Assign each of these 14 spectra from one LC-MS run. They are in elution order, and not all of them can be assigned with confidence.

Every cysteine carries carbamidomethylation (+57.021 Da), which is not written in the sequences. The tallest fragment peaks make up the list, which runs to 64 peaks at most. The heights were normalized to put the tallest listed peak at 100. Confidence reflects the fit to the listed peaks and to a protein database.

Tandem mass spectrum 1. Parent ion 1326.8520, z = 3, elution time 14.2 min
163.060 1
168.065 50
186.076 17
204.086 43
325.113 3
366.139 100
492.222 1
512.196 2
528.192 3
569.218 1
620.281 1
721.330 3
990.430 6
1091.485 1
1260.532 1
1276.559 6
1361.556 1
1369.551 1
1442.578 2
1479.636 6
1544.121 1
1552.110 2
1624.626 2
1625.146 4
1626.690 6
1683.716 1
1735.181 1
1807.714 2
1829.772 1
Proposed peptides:
1. N[Glycan:HexNAc7Hex7Fuc1]ATPGDTGAGCQK	90%
Error: -0.1 ppm
Peak assignments:
163.060 1 ?
168.065 50 HexNAc-2H2O oxonium
186.076 17 HexNAc-H2O oxonium
204.086 43 HexNAc oxonium
325.113 3 ?
366.139 100 HexHexNAc oxonium
492.222 1 y4
512.196 2 HexHexNAcFuc oxonium
528.192 3 Hex2HexNAc oxonium
569.218 1 ?
620.281 1 y6
721.330 3 y7
990.430 6 y10
1091.485 1 y11
1260.532 1 ?
1276.559 6 Y0
1361.556 1 ?
1369.551 1 ?
1442.578 2 ?
1479.636 6 Y1
1544.121 1 ?
1552.110 2 ?
1624.626 2 ?
1625.146 4 ?
1626.690 6 ?
1683.716 1 ?
1735.181 1 ?
1807.714 2 ?
1829.772 1 ?

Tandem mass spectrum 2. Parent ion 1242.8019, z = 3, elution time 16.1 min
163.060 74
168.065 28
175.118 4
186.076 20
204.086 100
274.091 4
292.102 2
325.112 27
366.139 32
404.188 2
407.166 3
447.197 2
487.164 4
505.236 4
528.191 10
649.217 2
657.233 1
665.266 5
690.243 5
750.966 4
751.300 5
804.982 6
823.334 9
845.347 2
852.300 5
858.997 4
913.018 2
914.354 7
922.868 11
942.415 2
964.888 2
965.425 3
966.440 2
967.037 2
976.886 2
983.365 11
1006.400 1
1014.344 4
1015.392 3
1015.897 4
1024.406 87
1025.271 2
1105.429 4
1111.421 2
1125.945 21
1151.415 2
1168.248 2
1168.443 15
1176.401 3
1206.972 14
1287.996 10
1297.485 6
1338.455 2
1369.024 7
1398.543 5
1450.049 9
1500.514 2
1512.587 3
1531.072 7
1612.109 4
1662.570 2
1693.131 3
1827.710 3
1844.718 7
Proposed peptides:
1. FANNTEGQCGTCTNDR plus an N-glycan near 1882 Da; its composition is open	90%
Peak assignments:
163.060 74 ?
168.065 28 HexNAc-2H2O oxonium
175.118 4 y1
186.076 20 HexNAc-H2O oxonium
204.086 100 HexNAc oxonium
274.091 4 NeuAc-H2O oxonium
292.102 2 NeuAc oxonium
325.112 27 ?
366.139 32 HexHexNAc oxonium
404.188 2 y3
407.166 3 ?
447.197 2 b4
487.164 4 ?
505.236 4 y4
528.191 10 Hex2HexNAc oxonium
649.217 2 ?
657.233 1 HexHexNAcNeuAc oxonium
665.266 5 y5
690.243 5 ?
750.966 4 Y2³⁺
751.300 5 Y2³⁺ M+1
804.982 6 Y3³⁺
823.334 9 y7
845.347 2 b8-NH3
852.300 5 ?
858.997 4 Y4³⁺
913.018 2 Y5³⁺
914.354 7 ?
922.868 11 Y0²⁺
942.415 2 ?
964.888 2 ?
965.425 3 ?
966.440 2 ?
967.037 2 ?
976.886 2 ?
983.365 11 y8
1006.400 1 ?
1014.344 4 ?
1015.392 3 ?
1015.897 4 ?
1024.406 87 Y1²⁺
1025.271 2 ?
1105.429 4 ?
1111.421 2 y9
1125.945 21 Y2²⁺
1151.415 2 y10-NH3
1168.248 2 ?
1168.443 15 y10
1176.401 3 ?
1206.972 14 Y3²⁺
1287.996 10 Y4²⁺
1297.485 6 y11
1338.455 2 ?
1369.024 7 Y5²⁺
1398.543 5 y12
1450.049 9 ?
1500.514 2 ?
1512.587 3 y13
1531.072 7 ?
1612.109 4 ?
1662.570 2 ?
1693.131 3 ?
1827.710 3 ?
1844.718 7 Y0

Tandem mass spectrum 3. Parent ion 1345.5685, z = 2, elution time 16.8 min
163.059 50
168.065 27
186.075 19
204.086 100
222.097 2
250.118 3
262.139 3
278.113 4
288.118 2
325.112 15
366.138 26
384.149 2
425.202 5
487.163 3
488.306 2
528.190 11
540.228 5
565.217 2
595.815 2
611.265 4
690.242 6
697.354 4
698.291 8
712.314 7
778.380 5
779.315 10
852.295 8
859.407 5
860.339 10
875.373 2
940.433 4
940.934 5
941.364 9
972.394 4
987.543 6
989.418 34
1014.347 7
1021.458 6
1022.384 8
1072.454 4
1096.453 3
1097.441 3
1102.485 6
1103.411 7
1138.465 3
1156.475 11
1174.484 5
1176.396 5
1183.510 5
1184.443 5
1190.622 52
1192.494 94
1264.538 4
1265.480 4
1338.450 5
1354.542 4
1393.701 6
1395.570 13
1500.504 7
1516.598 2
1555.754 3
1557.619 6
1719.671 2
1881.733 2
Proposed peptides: none found

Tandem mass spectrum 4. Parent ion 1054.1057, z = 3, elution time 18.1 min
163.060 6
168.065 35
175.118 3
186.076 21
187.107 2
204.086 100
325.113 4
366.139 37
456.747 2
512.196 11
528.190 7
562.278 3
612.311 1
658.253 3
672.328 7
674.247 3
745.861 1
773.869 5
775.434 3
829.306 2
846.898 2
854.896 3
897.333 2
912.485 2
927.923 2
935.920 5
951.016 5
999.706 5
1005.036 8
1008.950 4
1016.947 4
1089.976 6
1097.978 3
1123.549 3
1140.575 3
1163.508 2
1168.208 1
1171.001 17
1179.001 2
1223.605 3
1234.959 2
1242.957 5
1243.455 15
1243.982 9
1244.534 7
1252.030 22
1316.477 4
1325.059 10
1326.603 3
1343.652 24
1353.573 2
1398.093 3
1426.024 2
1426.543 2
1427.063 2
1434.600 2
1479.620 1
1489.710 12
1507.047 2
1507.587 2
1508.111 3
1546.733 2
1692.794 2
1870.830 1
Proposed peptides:
1. NNHTASILDR carrying about 2020 Da of N-glycan of unsettled composition	90%
Peak assignments:
163.060 6 ?
168.065 35 HexNAc-2H2O oxonium
175.118 3 y1
186.076 21 HexNAc-H2O oxonium
187.107 2 ?
204.086 100 HexNAc oxonium
325.113 4 ?
366.139 37 HexHexNAc oxonium
456.747 2 y8²⁺
512.196 11 HexHexNAcFuc oxonium
528.190 7 Hex2HexNAc oxonium
562.278 3 ?
612.311 1 ?
658.253 3 ?
672.328 7 Y1²⁺
674.247 3 ?
745.861 1 ?
773.869 5 Y2²⁺
775.434 3 y7
829.306 2 ?
846.898 2 Y2+Fuc²⁺
854.896 3 Y3²⁺
897.333 2 ?
912.485 2 y8
927.923 2 ?
935.920 5 Y4²⁺
951.016 5 ?
999.706 5 ?
1005.036 8 ?
1008.950 4 ?
1016.947 4 Y5²⁺
1089.976 6 ?
1097.978 3 ?
1123.549 3 ?
1140.575 3 Y0
1163.508 2 ?
1168.208 1 ?
1171.001 17 ?
1179.001 2 ?
1223.605 3 ?
1234.959 2 ?
1242.957 5 ?
1243.455 15 ?
1243.982 9 ?
1244.534 7 ?
1252.030 22 ?
1316.477 4 ?
1325.059 10 ?
1326.603 3 ?
1343.652 24 Y1
1353.573 2 ?
1398.093 3 ?
1426.024 2 ?
1426.543 2 ?
1427.063 2 ?
1434.600 2 ?
1479.620 1 ?
1489.710 12 Y1+Fuc
1507.047 2 ?
1507.587 2 ?
1508.111 3 ?
1546.733 2 Y2
1692.794 2 Y2+Fuc
1870.830 1 Y4

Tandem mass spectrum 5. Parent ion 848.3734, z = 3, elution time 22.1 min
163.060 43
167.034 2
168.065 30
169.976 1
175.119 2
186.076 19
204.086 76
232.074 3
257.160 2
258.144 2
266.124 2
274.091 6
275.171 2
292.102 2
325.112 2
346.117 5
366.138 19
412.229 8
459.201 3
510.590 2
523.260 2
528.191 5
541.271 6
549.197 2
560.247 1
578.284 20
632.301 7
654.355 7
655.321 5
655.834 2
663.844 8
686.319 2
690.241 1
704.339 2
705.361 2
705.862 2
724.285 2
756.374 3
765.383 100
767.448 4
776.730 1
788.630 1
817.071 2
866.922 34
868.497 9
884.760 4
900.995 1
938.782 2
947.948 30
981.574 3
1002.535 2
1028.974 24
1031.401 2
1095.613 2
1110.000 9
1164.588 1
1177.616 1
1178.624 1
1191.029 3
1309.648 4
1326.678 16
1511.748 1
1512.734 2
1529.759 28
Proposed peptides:
1. CANITIIEHQK with an N-glycan of about 1216 Da, composition not settled	90%
Peak assignments:
163.060 43 ?
167.034 2 ?
168.065 30 HexNAc-2H2O oxonium
169.976 1 ?
175.119 2 ?
186.076 19 HexNAc-H2O oxonium
204.086 76 HexNAc oxonium
232.074 3 b2
257.160 2 y2-H2O
258.144 2 y2-NH3
266.124 2 HQ internal
274.091 6 ?
275.171 2 y2
292.102 2 ?
325.112 2 ?
346.117 5 b3
366.138 19 HexHexNAc oxonium
412.229 8 y3
459.201 3 b4
510.590 2 Y1³⁺
523.260 2 y4-H2O
528.191 5 Hex2HexNAc oxonium
541.271 6 y4
549.197 2 ?
560.247 1 b5
578.284 20 Y2³⁺
632.301 7 Y3³⁺
654.355 7 y5
655.321 5 b6-H2O
655.834 2 ?
663.844 8 Y0²⁺
686.319 2 Y4³⁺
690.241 1 ?
704.339 2 ?
705.361 2 ?
705.862 2 ?
724.285 2 ?
756.374 3 ?
765.383 100 Y1²⁺
767.448 4 ?
776.730 1 ?
788.630 1 ?
817.071 2 ?
866.922 34 Y2²⁺
868.497 9 ?
884.760 4 ?
900.995 1 ?
938.782 2 ?
947.948 30 Y3²⁺
981.574 3 y8
1002.535 2 ?
1028.974 24 Y4²⁺
1031.401 2 ?
1095.613 2 y9
1110.000 9 Y5²⁺
1164.588 1 ?
1177.616 1 ?
1178.624 1 ?
1191.029 3 ?
1309.648 4 ?
1326.678 16 Y0
1511.748 1 ?
1512.734 2 ?
1529.759 28 Y1

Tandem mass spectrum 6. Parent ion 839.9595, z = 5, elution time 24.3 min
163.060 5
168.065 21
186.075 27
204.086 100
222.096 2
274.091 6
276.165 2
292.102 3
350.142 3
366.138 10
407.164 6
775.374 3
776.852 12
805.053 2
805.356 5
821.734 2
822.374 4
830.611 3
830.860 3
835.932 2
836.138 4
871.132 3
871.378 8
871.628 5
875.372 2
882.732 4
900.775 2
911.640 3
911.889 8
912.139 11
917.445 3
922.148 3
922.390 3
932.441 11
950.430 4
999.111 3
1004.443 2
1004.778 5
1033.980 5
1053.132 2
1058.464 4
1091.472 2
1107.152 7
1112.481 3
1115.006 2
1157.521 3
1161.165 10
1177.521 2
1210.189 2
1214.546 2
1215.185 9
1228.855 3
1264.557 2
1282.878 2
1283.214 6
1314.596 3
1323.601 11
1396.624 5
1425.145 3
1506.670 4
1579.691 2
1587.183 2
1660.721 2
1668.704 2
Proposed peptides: unidentified

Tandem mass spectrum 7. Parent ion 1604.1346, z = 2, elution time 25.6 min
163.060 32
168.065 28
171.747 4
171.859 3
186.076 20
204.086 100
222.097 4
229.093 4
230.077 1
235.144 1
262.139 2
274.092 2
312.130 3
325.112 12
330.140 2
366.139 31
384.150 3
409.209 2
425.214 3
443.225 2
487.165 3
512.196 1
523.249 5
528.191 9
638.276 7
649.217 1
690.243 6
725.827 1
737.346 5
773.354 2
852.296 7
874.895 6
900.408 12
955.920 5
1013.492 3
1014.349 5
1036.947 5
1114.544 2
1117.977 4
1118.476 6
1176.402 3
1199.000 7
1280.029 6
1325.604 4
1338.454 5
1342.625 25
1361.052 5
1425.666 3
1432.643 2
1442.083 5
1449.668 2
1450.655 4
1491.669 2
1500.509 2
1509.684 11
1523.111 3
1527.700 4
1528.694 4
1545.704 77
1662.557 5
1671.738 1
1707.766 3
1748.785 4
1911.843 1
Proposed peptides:
1. NNTIYVDNFDK with an N-glycan of about 1865 Da, composition not settled	90%
Peak assignments:
163.060 32 ?
168.065 28 HexNAc-2H2O oxonium
171.747 4 ?
171.859 3 ?
186.076 20 HexNAc-H2O oxonium
204.086 100 HexNAc oxonium
222.097 4 ?
229.093 4 b2
230.077 1 DN internal
235.144 1 ?
262.139 2 y2
274.092 2 ?
312.130 3 b3-H2O
325.112 12 ?
330.140 2 b3
366.139 31 HexHexNAc oxonium
384.150 3 ?
409.209 2 y3
425.214 3 b4-H2O
443.225 2 b4
487.165 3 ?
512.196 1 ?
523.249 5 y4
528.191 9 Hex2HexNAc oxonium
638.276 7 y5
649.217 1 ?
690.243 6 ?
725.827 1 ?
737.346 5 y6
773.354 2 Y1²⁺
852.296 7 ?
874.895 6 Y2²⁺
900.408 12 y7
955.920 5 Y3²⁺
1013.492 3 y8
1014.349 5 ?
1036.947 5 Y4²⁺
1114.544 2 y9
1117.977 4 Y5²⁺
1118.476 6 Y5²⁺ M+1
1176.402 3 ?
1199.000 7 ?
1280.029 6 ?
1325.604 4 ?
1338.454 5 ?
1342.625 25 Y0
1361.052 5 ?
1425.666 3 ?
1432.643 2 ?
1442.083 5 ?
1449.668 2 ?
1450.655 4 ?
1491.669 2 ?
1500.509 2 ?
1509.684 11 ?
1523.111 3 ?
1527.700 4 ?
1528.694 4 ?
1545.704 77 Y1
1662.557 5 ?
1671.738 1 ?
1707.766 3 ?
1748.785 4 Y2
1911.843 1 ?

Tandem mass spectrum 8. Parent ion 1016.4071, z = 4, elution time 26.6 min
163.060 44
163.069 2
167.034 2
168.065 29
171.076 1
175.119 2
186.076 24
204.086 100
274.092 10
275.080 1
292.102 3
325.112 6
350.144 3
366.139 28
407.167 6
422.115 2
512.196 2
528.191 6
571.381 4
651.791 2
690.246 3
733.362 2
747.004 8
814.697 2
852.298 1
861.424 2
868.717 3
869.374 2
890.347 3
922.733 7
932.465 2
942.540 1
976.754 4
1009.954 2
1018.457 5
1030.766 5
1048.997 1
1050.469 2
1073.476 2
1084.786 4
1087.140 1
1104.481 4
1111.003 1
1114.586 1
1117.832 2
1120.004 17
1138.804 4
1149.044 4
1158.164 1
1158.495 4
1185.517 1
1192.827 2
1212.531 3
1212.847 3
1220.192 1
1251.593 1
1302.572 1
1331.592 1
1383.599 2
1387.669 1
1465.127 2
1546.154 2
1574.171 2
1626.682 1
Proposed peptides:
1. CNM[Oxidation]INGTDGDSFHPLITK carrying about 2027 Da of N-glycan of unsettled composition	90%
Peak assignments:
163.060 44 ?
163.069 2 ?
167.034 2 ?
168.065 29 HexNAc-2H2O oxonium
171.076 1 ?
175.119 2 ?
186.076 24 HexNAc-H2O oxonium
204.086 100 HexNAc oxonium
274.092 10 ?
275.080 1 b2
292.102 3 ?
325.112 6 ?
350.144 3 ?
366.139 28 HexHexNAc oxonium
407.167 6 ?
422.115 2 b3
512.196 2 ?
528.191 6 Hex2HexNAc oxonium
571.381 4 y5
651.791 2 Y3⁴⁺
690.246 3 ?
733.362 2 ?
747.004 8 Y1³⁺
814.697 2 Y2³⁺
852.298 1 ?
861.424 2 ?
868.717 3 Y3³⁺
869.374 2 ?
890.347 3 ?
922.733 7 Y4³⁺
932.465 2 ?
942.540 1 y8
976.754 4 Y5³⁺
1009.954 2 ?
1018.457 5 Y0²⁺
1030.766 5 ?
1048.997 1 ?
1050.469 2 ?
1073.476 2 ?
1084.786 4 ?
1087.140 1 ?
1104.481 4 ?
1111.003 1 ?
1114.586 1 y10
1117.832 2 ?
1120.004 17 Y1²⁺
1138.804 4 ?
1149.044 4 ?
1158.164 1 ?
1158.495 4 ?
1185.517 1 ?
1192.827 2 ?
1212.531 3 ?
1212.847 3 ?
1220.192 1 ?
1251.593 1 ?
1302.572 1 Y3²⁺
1331.592 1 ?
1383.599 2 Y4²⁺
1387.669 1 y13
1465.127 2 ?
1546.154 2 ?
1574.171 2 ?
1626.682 1 ?

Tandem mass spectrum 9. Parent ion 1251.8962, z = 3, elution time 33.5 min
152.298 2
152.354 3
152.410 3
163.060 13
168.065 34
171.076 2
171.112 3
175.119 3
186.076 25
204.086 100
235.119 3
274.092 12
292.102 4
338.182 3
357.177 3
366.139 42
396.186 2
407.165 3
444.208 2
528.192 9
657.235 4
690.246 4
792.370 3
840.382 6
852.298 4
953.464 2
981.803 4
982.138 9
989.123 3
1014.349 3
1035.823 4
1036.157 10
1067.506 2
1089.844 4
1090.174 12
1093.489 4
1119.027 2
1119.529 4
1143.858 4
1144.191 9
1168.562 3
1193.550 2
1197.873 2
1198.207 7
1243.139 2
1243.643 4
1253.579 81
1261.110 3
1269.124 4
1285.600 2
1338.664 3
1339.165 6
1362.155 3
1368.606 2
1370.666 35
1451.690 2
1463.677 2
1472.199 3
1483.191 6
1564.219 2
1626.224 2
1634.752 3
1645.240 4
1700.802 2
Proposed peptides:
1. GLVM[Oxidation]NYPHITNLTNLGQSTEYR with an N-glycan of about 1216 Da, composition not settled	90%
Peak assignments:
152.298 2 ?
152.354 3 ?
152.410 3 ?
163.060 13 ?
168.065 34 HexNAc-2H2O oxonium
171.076 2 ?
171.112 3 b2
175.119 3 y1
186.076 25 HexNAc-H2O oxonium
204.086 100 HexNAc oxonium
235.119 3 PH internal
274.092 12 ?
292.102 4 ?
338.182 3 y2
357.177 3 ?
366.139 42 HexHexNAc oxonium
396.186 2 ?
407.165 3 ?
444.208 2 ?
528.192 9 Hex2HexNAc oxonium
657.235 4 ?
690.246 4 ?
792.370 3 ?
840.382 6 y7
852.298 4 ?
953.464 2 y8
981.803 4 Y2³⁺
982.138 9 Y2³⁺ M+1
989.123 3 ?
1014.349 3 ?
1035.823 4 Y3³⁺
1036.157 10 Y3³⁺ M+1
1067.506 2 y9
1089.844 4 Y4³⁺
1090.174 12 Y4³⁺ M+1
1093.489 4 ?
1119.027 2 ?
1119.529 4 ?
1143.858 4 Y5³⁺
1144.191 9 Y5³⁺ M+1
1168.562 3 y10
1193.550 2 ?
1197.873 2 ?
1198.207 7 ?
1243.139 2 ?
1243.643 4 ?
1253.579 81 ?
1261.110 3 ?
1269.124 4 Y0²⁺
1285.600 2 ?
1338.664 3 ?
1339.165 6 ?
1362.155 3 ?
1368.606 2 ?
1370.666 35 Y1²⁺
1451.690 2 ?
1463.677 2 ?
1472.199 3 Y2²⁺
1483.191 6 ?
1564.219 2 ?
1626.224 2 ?
1634.752 3 ?
1645.240 4 ?
1700.802 2 ?

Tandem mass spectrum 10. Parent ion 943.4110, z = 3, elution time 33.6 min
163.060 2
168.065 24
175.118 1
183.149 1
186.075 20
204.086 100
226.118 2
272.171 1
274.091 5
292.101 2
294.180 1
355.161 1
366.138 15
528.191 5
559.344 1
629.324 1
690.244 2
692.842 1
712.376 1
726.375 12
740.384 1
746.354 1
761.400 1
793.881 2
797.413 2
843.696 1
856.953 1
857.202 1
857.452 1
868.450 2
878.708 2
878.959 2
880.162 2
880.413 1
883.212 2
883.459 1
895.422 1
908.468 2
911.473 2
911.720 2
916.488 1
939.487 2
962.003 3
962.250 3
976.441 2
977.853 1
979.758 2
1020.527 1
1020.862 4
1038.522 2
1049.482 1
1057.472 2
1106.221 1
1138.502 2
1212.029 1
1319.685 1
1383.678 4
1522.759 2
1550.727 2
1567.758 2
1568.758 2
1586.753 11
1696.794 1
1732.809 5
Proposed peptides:
1. NM[Oxidation]TLFSDLVAEK with an N-glycan of about 1445 Da, composition not settled	90%
Peak assignments:
163.060 2 ?
168.065 24 HexNAc-2H2O oxonium
175.118 1 ?
183.149 1 ?
186.075 20 HexNAc-H2O oxonium
204.086 100 HexNAc oxonium
226.118 2 ?
272.171 1 ?
274.091 5 ?
292.101 2 ?
294.180 1 ?
355.161 1 ?
366.138 15 HexHexNAc oxonium
528.191 5 Hex2HexNAc oxonium
559.344 1 y5
629.324 1 ?
690.244 2 ?
692.842 1 ?
712.376 1 ?
726.375 12 ?
740.384 1 ?
746.354 1 ?
761.400 1 y7
793.881 2 Y1²⁺
797.413 2 ?
843.696 1 ?
856.953 1 ?
857.202 1 ?
857.452 1 ?
868.450 2 ?
878.708 2 ?
878.959 2 ?
880.162 2 ?
880.413 1 ?
883.212 2 ?
883.459 1 ?
895.422 1 Y2²⁺
908.468 2 y8
911.473 2 ?
911.720 2 ?
916.488 1 ?
939.487 2 ?
962.003 3 ?
962.250 3 ?
976.441 2 Y3²⁺
977.853 1 ?
979.758 2 ?
1020.527 1 ?
1020.862 4 ?
1038.522 2 ?
1049.482 1 ?
1057.472 2 Y4²⁺
1106.221 1 ?
1138.502 2 Y5²⁺
1212.029 1 ?
1319.685 1 ?
1383.678 4 Y0
1522.759 2 ?
1550.727 2 ?
1567.758 2 ?
1568.758 2 ?
1586.753 11 Y1
1696.794 1 ?
1732.809 5 Y1+Fuc

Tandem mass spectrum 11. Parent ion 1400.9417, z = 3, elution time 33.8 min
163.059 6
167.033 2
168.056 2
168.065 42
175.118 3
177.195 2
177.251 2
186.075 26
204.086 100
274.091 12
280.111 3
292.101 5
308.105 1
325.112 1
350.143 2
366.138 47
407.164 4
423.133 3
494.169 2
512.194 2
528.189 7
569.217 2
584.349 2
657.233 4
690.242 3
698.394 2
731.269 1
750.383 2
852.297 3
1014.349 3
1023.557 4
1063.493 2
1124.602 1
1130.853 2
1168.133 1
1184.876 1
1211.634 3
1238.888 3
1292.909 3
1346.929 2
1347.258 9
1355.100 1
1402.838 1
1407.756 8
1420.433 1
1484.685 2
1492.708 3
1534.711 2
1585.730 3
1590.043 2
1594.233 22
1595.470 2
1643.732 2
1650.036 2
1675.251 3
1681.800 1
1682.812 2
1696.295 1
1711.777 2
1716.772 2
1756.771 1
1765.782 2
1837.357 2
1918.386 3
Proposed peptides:
1. CFDAM[Oxidation]EVDALNSSHPVSTPVENPAQIR with an N-glycan of about 1200 Da, composition not settled	90%
Peak assignments:
163.059 6 ?
167.033 2 ?
168.056 2 ?
168.065 42 HexNAc-2H2O oxonium
175.118 3 y1
177.195 2 ?
177.251 2 ?
186.075 26 HexNAc-H2O oxonium
204.086 100 HexNAc oxonium
274.091 12 ?
280.111 3 a2
292.101 5 ?
308.105 1 b2
325.112 1 ?
350.143 2 ?
366.138 47 HexHexNAc oxonium
407.164 4 ?
423.133 3 b3
494.169 2 b4
512.194 2 HexHexNAcFuc oxonium
528.189 7 Hex2HexNAc oxonium
569.217 2 ?
584.349 2 y5
657.233 4 ?
690.242 3 ?
698.394 2 y6
731.269 1 ?
750.383 2 ?
852.297 3 ?
1014.349 3 ?
1023.557 4 y9
1063.493 2 ?
1124.602 1 y10
1130.853 2 ?
1168.133 1 ?
1184.876 1 Y2+Fuc³⁺
1211.634 3 y11
1238.888 3 ?
1292.909 3 ?
1346.929 2 ?
1347.258 9 ?
1355.100 1 ?
1402.838 1 ?
1407.756 8 y13
1420.433 1 ?
1484.685 2 ?
1492.708 3 ?
1534.711 2 ?
1585.730 3 ?
1590.043 2 ?
1594.233 22 ?
1595.470 2 ?
1643.732 2 ?
1650.036 2 ?
1675.251 3 Y1+Fuc²⁺
1681.800 1 ?
1682.812 2 ?
1696.295 1 ?
1711.777 2 ?
1716.772 2 ?
1756.771 1 ?
1765.782 2 ?
1837.357 2 ?
1918.386 3 ?

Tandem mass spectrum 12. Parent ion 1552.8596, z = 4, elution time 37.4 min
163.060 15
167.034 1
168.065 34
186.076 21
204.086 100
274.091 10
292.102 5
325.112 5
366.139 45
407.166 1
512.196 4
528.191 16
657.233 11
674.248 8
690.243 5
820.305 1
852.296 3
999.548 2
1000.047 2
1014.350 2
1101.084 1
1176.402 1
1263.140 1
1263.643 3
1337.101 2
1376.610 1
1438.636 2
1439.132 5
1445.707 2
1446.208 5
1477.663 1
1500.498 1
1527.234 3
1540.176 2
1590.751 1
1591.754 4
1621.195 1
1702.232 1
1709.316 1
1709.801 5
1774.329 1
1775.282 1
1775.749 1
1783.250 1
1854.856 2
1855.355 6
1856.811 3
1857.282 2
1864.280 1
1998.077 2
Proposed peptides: unknown

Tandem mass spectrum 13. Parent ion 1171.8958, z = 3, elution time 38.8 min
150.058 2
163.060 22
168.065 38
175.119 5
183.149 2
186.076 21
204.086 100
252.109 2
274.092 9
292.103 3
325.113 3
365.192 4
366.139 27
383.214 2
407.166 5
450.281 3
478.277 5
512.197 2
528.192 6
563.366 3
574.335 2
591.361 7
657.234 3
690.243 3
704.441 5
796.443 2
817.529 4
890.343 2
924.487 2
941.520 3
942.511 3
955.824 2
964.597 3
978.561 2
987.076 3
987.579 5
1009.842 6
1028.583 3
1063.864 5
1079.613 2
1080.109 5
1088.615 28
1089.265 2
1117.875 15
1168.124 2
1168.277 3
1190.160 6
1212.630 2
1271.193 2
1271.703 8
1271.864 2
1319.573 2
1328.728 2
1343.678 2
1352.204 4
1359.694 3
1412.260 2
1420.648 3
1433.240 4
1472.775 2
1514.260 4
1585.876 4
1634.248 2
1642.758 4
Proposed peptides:
1. ILNHLLLFVNQTLAAHR with an N-glycan of about 1541 Da, composition not settled	90%
Peak assignments:
150.058 2 ?
163.060 22 ?
168.065 38 HexNAc-2H2O oxonium
175.119 5 y1
183.149 2 ?
186.076 21 HexNAc-H2O oxonium
204.086 100 HexNAc oxonium
252.109 2 NH internal
274.092 9 ?
292.103 3 ?
325.113 3 ?
365.192 4 LNH internal
366.139 27 HexHexNAc oxonium
383.214 2 y3
407.166 5 ?
450.281 3 a4
478.277 5 b4
512.197 2 ?
528.192 6 Hex2HexNAc oxonium
563.366 3 a5
574.335 2 b5-NH3
591.361 7 b5
657.234 3 ?
690.243 3 ?
704.441 5 b6
796.443 2 y7
817.529 4 b7
890.343 2 ?
924.487 2 ?
941.520 3 ?
942.511 3 ?
955.824 2 Y5³⁺
964.597 3 b8
978.561 2 ?
987.076 3 Y0²⁺
987.579 5 Y0²⁺ M+1
1009.842 6 ?
1028.583 3 ?
1063.864 5 ?
1079.613 2 ?
1080.109 5 ?
1088.615 28 Y1²⁺
1089.265 2 ?
1117.875 15 ?
1168.124 2 ?
1168.277 3 ?
1190.160 6 Y2²⁺
1212.630 2 ?
1271.193 2 Y3²⁺
1271.703 8 ?
1271.864 2 ?
1319.573 2 ?
1328.728 2 ?
1343.678 2 ?
1352.204 4 Y4²⁺
1359.694 3 ?
1412.260 2 ?
1420.648 3 ?
1433.240 4 Y5²⁺
1472.775 2 ?
1514.260 4 ?
1585.876 4 ?
1634.248 2 ?
1642.758 4 ?

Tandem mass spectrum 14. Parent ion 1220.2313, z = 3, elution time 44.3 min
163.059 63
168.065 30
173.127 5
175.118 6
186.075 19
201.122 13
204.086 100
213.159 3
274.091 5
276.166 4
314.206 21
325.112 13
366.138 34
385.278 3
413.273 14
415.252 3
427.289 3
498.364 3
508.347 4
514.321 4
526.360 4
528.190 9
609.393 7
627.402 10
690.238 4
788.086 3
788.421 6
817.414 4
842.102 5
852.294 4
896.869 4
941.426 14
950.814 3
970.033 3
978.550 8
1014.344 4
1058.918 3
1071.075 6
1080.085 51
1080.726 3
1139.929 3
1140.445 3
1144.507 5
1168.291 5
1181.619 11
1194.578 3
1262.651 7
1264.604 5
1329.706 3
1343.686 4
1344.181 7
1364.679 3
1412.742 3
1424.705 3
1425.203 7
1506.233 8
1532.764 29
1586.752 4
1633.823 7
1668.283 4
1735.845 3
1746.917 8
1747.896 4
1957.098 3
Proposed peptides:
1. SLLVLTPAGLTQMLN[Glycan:HexNAc2Hex8]QTR	90%
Error: +0.9 ppm
Peak assignments:
163.059 63 ?
168.065 30 HexNAc-2H2O oxonium
173.127 5 a2
175.118 6 y1
186.075 19 HexNAc-H2O oxonium
201.122 13 b2
204.086 100 HexNAc oxonium
213.159 3 LV internal
274.091 5 ?
276.166 4 y2
314.206 21 b3
325.112 13 ?
366.138 34 HexHexNAc oxonium
385.278 3 a4
413.273 14 b4
415.252 3 ?
427.289 3 LVLT internal
498.364 3 a5
508.347 4 b5-H2O
514.321 4 ?
526.360 4 b5
528.190 9 Hex2HexNAc oxonium
609.393 7 b6-H2O
627.402 10 b6
690.238 4 ?
788.086 3 Y2³⁺
788.421 6 Y2³⁺ M+1
817.414 4 ?
842.102 5 Y3³⁺
852.294 4 ?
896.869 4 ?
941.426 14 ?
950.814 3 ?
970.033 3 ?
978.550 8 Y0²⁺
1014.344 4 ?
1058.918 3 ?
1071.075 6 ?
1080.085 51 Y1²⁺
1080.726 3 ?
1139.929 3 ?
1140.445 3 ?
1144.507 5 ?
1168.291 5 ?
1181.619 11 Y2²⁺
1194.578 3 ?
1262.651 7 Y3²⁺
1264.604 5 ?
1329.706 3 y12
1343.686 4 Y4²⁺
1344.181 7 Y4²⁺ M+1
1364.679 3 ?
1412.742 3 y13-H2O
1424.705 3 Y5²⁺
1425.203 7 Y5²⁺ M+1
1506.233 8 ?
1532.764 29 ?
1586.752 4 ?
1633.823 7 ?
1668.283 4 ?
1735.845 3 ?
1746.917 8 ?
1747.896 4 ?
1957.098 3 ?

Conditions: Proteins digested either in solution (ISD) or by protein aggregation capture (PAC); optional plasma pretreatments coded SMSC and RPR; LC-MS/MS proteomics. Proteolytic enzyme: trypsin. MS/MS fragmentation: HCD.